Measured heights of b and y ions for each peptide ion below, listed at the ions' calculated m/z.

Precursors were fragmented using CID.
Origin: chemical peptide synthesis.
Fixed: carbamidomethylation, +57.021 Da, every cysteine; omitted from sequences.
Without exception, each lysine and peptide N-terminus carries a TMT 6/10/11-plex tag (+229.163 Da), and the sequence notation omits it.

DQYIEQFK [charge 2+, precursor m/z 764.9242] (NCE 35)
345.197 65 b(1)+
376.276 53 y(1)+
473.256 49 b(2)+
523.344 64 y(2)+
592.829 2 y(7)++
636.319 83 b(3)+
651.403 93 y(3)+
749.403 73 b(4)+
780.445 79 y(4)+
878.446 100 b(5)+
893.529 70 y(5)+
1006.504 57 b(6)+
1056.593 56 y(6)+
1153.573 36 b(7)+
1184.651 55 y(7)+

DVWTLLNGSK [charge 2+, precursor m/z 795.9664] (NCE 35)
345.197 63 b(1)+
376.276 22 y(1)+
444.266 47 b(2)+
463.308 8 y(2)+
520.329 46 y(3)+
574.337 2 y(8)++
623.871 1 y(9)++
630.345 45 b(3)+
634.372 100 y(4)+
731.393 67 b(4)+
747.456 79 y(5)+
844.477 60 b(5)+
860.540 57 y(6)+
957.561 62 b(6)+
961.588 63 y(7)+
1071.604 36 b(7)+
1128.625 7 b(8)+
1147.667 76 y(8)+
1215.657 11 b(9)+
1246.736 31 y(9)+

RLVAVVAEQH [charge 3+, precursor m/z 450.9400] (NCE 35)
156.077 11 y(1)+
284.135 2 y(2)+
335.234 2 b(4)++
384.768 4 b(5)++
434.303 10 b(6)++
469.821 11 b(7)++
484.215 2 y(4)+
534.342 70 b(8)++
583.283 1 y(5)+
598.424 100 b(3)+
682.352 3 y(6)+
768.529 2 b(5)+
867.598 2 b(6)+
938.635 1 b(7)+
1067.677 2 b(8)+

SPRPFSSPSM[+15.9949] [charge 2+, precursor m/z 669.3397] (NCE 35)
253.085 4 y(2)+
317.202 27 b(1)+
350.138 22 y(3)+
407.742 2 b(5)++
414.255 1 b(2)+
437.170 11 y(4)+
451.258 8 b(6)++
462.716 2 y(8)++
494.774 26 b(7)++
511.242 2 y(9)++
524.202 4 y(5)+
543.301 13 b(8)++
570.356 23 b(3)+
586.817 100 b(9)++
768.323 17 y(7)+
814.477 5 b(5)+
901.509 9 b(6)+
924.424 1 y(8)+
988.541 28 b(7)+
1021.477 33 y(9)+
1172.626 7 b(9)+